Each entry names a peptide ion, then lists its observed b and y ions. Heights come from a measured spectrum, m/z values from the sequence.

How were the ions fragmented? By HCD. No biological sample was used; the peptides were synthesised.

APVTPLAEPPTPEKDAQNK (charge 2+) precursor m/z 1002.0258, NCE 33
- 169.10 -> I=110 b2
- 261.16 -> I=80 y2
- 268.17 -> I=130 b3
- 369.21 -> I=280 b4
- 389.21 -> I=30 y3
- 460.25 -> I=100 y4
- 466.27 -> I=20 b5
- 575.28 -> I=50 y5
- 579.35 -> I=90 b6
- 612.81 -> I=190 y11++
- 650.39 -> I=110 b7
- 703.37 -> I=60 y6
- 779.43 -> I=230 b8
- 817.92 -> I=160 y15++
- 868.45 -> I=70 y16++
- 929.47 -> I=190 y8
- 966.51 -> I=30 y18++
- 1030.52 -> I=50 y9
- 1127.57 -> I=110 y10
- 1224.62 -> I=999 y11
- 1353.66 -> I=70 y12
- 1424.70 -> I=50 y13
- 1634.84 -> I=70 y15

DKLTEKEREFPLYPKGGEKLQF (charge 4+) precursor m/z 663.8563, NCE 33
- 166.09 -> I=478 y1
- 244.13 -> I=941 b2
- 294.14 -> I=319 y2
- 357.21 -> I=666 b3
- 407.23 -> I=72 y3
- 426.22 -> I=58 b10+++
- 453.76 -> I=246 y8++
- 458.26 -> I=116 b4
- 458.57 -> I=275 b11+++
- 496.27 -> I=58 b12+++
- 500.77 -> I=29 b8++
- 502.28 -> I=970 y9++
- 535.32 -> I=101 y4
- 565.30 -> I=87 b9++
- 583.81 -> I=174 y10++
- 587.30 -> I=87 b5
- 625.67 -> I=29 b15+++
- 638.83 -> I=579 b10++
- 663.69 -> I=43 b17+++
- 664.37 -> I=984 y5
- 687.36 -> I=405 b11++
- 688.88 -> I=43 y12++
- 689.37 -> I=87 y17+++
- 706.70 -> I=174 b18+++
- 715.40 -> I=43 b6
- 721.39 -> I=174 y6
- 732.39 -> I=72 y18+++
- 743.90 -> I=999 b12++
- 749.40 -> I=246 b19+++
- 766.07 -> I=478 y19+++
- 778.41 -> I=680 y7
- 787.09 -> I=130 b20+++
- 803.77 -> I=478 y20+++
- 825.43 -> I=579 b13++
- 873.96 -> I=29 b14++
- 906.50 -> I=188 y8
- 938.00 -> I=43 b15++
- 1003.56 -> I=449 y9
- 1033.56 -> I=87 y17++
- 1123.59 -> I=29 b19++
- 1166.62 -> I=29 y10
- 1276.65 -> I=43 b10

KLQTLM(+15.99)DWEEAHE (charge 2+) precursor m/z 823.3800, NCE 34
- 148.06 -> I=110 y1
- 242.19 -> I=130 b2
- 285.12 -> I=999 y2
- 356.16 -> I=350 y3
- 370.24 -> I=160 b3
- 471.29 -> I=60 b4
- 485.20 -> I=190 y4
- 581.28 -> I=20 b9++
- 584.38 -> I=70 b5
- 588.24 -> I=30 y9++
- 614.24 -> I=110 y5
- 800.32 -> I=170 y6
- 846.44 -> I=60 b7
- 915.35 -> I=100 y7
- 1032.52 -> I=40 b8
- 1062.38 -> I=70 y8
- 1175.47 -> I=40 y9
- 1276.52 -> I=70 y10
- 1290.60 -> I=30 b10
- 1361.64 -> I=50 b11

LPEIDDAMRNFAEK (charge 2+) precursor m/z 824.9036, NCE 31
- 147.11 -> I=263 y1
- 211.14 -> I=123 b2
- 276.16 -> I=53 y2
- 340.19 -> I=280 b3
- 347.19 -> I=35 y3
- 453.27 -> I=53 b4
- 568.30 -> I=70 b5
- 655.31 -> I=140 y11++
- 683.32 -> I=35 b6
- 719.84 -> I=123 y12++
- 751.85 -> I=18 b13++
- 764.40 -> I=18 y6
- 768.36 -> I=999 y13++
- 895.45 -> I=18 y7
- 966.48 -> I=158 y8
- 1081.51 -> I=123 y9
- 1155.55 -> I=123 b10
- 1196.54 -> I=210 y10
- 1309.62 -> I=140 y11
- 1373.65 -> I=53 b12
- 1438.66 -> I=105 y12
- 1502.69 -> I=123 b13
- 1535.72 -> I=18 y13

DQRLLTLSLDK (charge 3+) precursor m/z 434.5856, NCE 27
- 147.11 -> I=140 y1
- 200.60 -> I=80 b3++
- 231.63 -> I=40 y4++
- 244.09 -> I=40 b2
- 257.14 -> I=70 b4++
- 262.14 -> I=330 y2
- 288.17 -> I=50 y5++
- 313.68 -> I=40 b5++
- 338.70 -> I=30 y6++
- 364.21 -> I=90 b6++
- 375.22 -> I=190 y3
- 400.19 -> I=280 b3
- 462.26 -> I=999 y4
- 464.27 -> I=30 b8++
- 513.28 -> I=549 b4
- 529.83 -> I=160 y9++
- 575.34 -> I=480 y5
- 593.86 -> I=30 y10++
- 626.36 -> I=330 b5
- 676.39 -> I=579 y6
- 727.41 -> I=240 b6
- 789.47 -> I=40 y7
- 840.49 -> I=20 b7

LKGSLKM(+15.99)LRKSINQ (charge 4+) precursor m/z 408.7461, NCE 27
- 147.08 -> I=999 y1
- 242.19 -> I=246 b2
- 261.12 -> I=82 y2
- 386.24 -> I=147 b4
- 416.25 -> I=49 y10+++
- 420.26 -> I=49 b11+++
- 457.96 -> I=360 b12+++
- 464.27 -> I=524 y12+++
- 495.97 -> I=393 b13+++
- 499.32 -> I=33 b5
- 503.28 -> I=82 y8++
- 506.96 -> I=835 y13+++
- 522.32 -> I=16 b9++
- 567.33 -> I=115 y9++
- 623.87 -> I=213 y10++
- 627.42 -> I=49 b6
- 629.89 -> I=115 b11++
- 686.43 -> I=229 b12++
- 695.90 -> I=131 y12++

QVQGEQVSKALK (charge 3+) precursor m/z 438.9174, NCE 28
- 147.11 -> I=447 y1
- 228.13 -> I=237 b2
- 260.20 -> I=118 y2
- 273.68 -> I=131 y5++
- 323.22 -> I=171 y6++
- 331.23 -> I=210 y3
- 387.25 -> I=210 y7++
- 451.77 -> I=53 y8++
- 459.33 -> I=92 y4
- 480.28 -> I=999 y9++
- 542.26 -> I=79 b5
- 544.31 -> I=408 y10++
- 546.36 -> I=828 y5
- 584.82 -> I=53 b11++
- 593.84 -> I=118 y11++
- 645.43 -> I=552 y6
- 773.49 -> I=250 y7
- 959.55 -> I=118 y9

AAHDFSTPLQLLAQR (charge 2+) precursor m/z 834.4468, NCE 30
- 175.12 -> I=110 y1
- 280.14 -> I=569 b3
- 303.18 -> I=60 y2
- 374.21 -> I=180 y3
- 395.17 -> I=679 b4
- 487.30 -> I=120 y4
- 542.24 -> I=390 b5
- 600.38 -> I=100 y5
- 629.27 -> I=170 b6
- 728.44 -> I=80 y6
- 730.32 -> I=150 b7
- 763.41 -> I=849 y13++
- 798.93 -> I=90 y14++
- 841.53 -> I=40 y7
- 938.58 -> I=999 y8
- 940.45 -> I=30 b9
- 1039.63 -> I=340 y9
- 1068.51 -> I=40 b10
- 1126.66 -> I=589 y10
- 1181.59 -> I=50 b11
- 1273.73 -> I=490 y11
- 1294.68 -> I=40 b12
- 1365.72 -> I=10 b13
- 1388.75 -> I=500 y12

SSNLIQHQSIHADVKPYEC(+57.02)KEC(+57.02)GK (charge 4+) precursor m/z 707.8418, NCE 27
- 147.11 -> I=166 y1
- 175.07 -> I=333 b2
- 289.11 -> I=666 b3
- 402.20 -> I=833 b4
- 515.28 -> I=333 b5
- 574.26 -> I=833 y14+++
- 585.75 -> I=333 y9++
- 623.32 -> I=333 b11++
- 640.97 -> I=333 y16+++
- 699.33 -> I=833 y11++
- 716.35 -> I=333 b13++
- 729.34 -> I=500 y18+++
- 756.84 -> I=166 y12++
- 772.03 -> I=666 y19+++
- 792.36 -> I=500 y13++
- 809.72 -> I=999 y20+++
- 847.42 -> I=500 y21+++
- 860.89 -> I=333 y14++
- 885.43 -> I=500 y22+++
- 910.38 -> I=166 y7
- 1170.49 -> I=500 y9

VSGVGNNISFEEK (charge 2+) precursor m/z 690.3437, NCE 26
- 147.11 -> I=60 y1
- 187.11 -> I=160 b2
- 244.13 -> I=190 b3
- 276.16 -> I=120 y2
- 343.20 -> I=160 b4
- 400.22 -> I=30 b5
- 405.20 -> I=190 y3
- 514.26 -> I=20 b6
- 519.25 -> I=50 y9++
- 552.27 -> I=170 y4
- 568.78 -> I=90 y10++
- 597.29 -> I=260 y11++
- 628.30 -> I=20 b7
- 639.30 -> I=380 y5
- 640.81 -> I=310 y12++
- 741.39 -> I=60 b8
- 752.38 -> I=150 y6
- 828.42 -> I=20 b9
- 866.43 -> I=130 y7
- 975.49 -> I=30 b10
- 980.47 -> I=160 y8
- 1037.49 -> I=999 y9
- 1104.53 -> I=30 b11
- 1136.56 -> I=70 y10
- 1193.58 -> I=260 y11
- 1233.57 -> I=20 b12
- 1280.61 -> I=130 y12

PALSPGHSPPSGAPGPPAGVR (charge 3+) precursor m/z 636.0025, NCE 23
- 169.10 -> I=114 b2
- 282.18 -> I=57 b3
- 298.68 -> I=143 y6++
- 369.21 -> I=86 b4
- 375.72 -> I=999 y8++
- 514.76 -> I=29 b11++
- 543.27 -> I=86 b12++
- 578.79 -> I=628 b13++
- 580.31 -> I=428 y13++
- 596.35 -> I=114 y6
- 623.83 -> I=57 y14++
- 627.32 -> I=57 b14++
- 653.37 -> I=114 y7
- 655.83 -> I=114 b15++
- 660.35 -> I=57 b7
- 747.38 -> I=143 b8
- 750.43 -> I=599 y8
- 769.40 -> I=200 y17++
- 812.91 -> I=171 y18++
- 869.46 -> I=200 y19++
- 878.48 -> I=29 y10
- 904.97 -> I=86 y20++
- 1062.57 -> I=29 y12
- 1156.57 -> I=371 b13
- 1159.62 -> I=29 y13

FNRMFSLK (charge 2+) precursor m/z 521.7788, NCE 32
- 147.11 -> I=999 y1
- 260.20 -> I=219 y2
- 347.23 -> I=97 y3
- 392.18 -> I=49 b6++
- 418.22 -> I=97 b3
- 494.30 -> I=49 y4
- 549.26 -> I=97 b4
- 625.34 -> I=49 y5
- 696.33 -> I=146 b5
- 781.44 -> I=49 y6
- 783.36 -> I=487 b6
- 895.48 -> I=97 y7
- 896.44 -> I=414 b7

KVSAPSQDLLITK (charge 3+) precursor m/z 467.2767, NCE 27
- 147.11 -> I=120 y1
- 228.17 -> I=40 b2
- 242.15 -> I=80 b5++
- 248.16 -> I=380 y2
- 285.67 -> I=90 b6++
- 315.20 -> I=50 b3
- 361.24 -> I=340 y3
- 386.24 -> I=999 b4
- 407.21 -> I=40 b8++
- 415.75 -> I=40 y7++
- 474.33 -> I=450 y4
- 483.29 -> I=60 b5
- 507.80 -> I=90 y9++
- 570.32 -> I=180 b6
- 587.41 -> I=340 y5
- 698.38 -> I=40 b7
- 702.44 -> I=919 y6
- 813.41 -> I=270 b8
- 830.50 -> I=180 y7
- 917.53 -> I=110 y8
- 926.49 -> I=70 b9
- 1039.58 -> I=40 b10